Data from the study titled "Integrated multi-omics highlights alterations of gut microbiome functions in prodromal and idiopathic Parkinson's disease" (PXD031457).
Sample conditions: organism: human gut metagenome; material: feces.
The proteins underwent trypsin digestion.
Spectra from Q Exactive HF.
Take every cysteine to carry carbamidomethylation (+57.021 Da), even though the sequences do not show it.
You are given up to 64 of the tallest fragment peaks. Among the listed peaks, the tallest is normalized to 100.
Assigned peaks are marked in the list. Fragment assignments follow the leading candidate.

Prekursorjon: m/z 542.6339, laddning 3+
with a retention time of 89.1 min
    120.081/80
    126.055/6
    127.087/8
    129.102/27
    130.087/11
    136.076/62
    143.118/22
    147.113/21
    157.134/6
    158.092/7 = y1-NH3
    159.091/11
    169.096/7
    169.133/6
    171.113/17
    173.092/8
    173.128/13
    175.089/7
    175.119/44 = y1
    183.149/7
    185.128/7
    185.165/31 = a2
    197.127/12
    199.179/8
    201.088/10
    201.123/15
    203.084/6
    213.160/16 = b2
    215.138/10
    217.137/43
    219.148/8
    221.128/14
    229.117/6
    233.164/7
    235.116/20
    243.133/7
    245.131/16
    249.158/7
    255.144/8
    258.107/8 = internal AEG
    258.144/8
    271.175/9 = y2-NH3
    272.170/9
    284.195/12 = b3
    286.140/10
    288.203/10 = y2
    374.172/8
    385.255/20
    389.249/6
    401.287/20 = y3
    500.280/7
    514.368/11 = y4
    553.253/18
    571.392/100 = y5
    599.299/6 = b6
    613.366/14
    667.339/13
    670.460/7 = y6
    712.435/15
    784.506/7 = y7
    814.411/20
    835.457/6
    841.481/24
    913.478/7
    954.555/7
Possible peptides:
- VLAEGEAGDNVGLLLR - 99%
Molecular formula: C70H120N20O24 | Theoretical neutral mass: 1624.8784 Da | Error: +0.9 ppm | Backbone bonds with an ion: 10 of 15 | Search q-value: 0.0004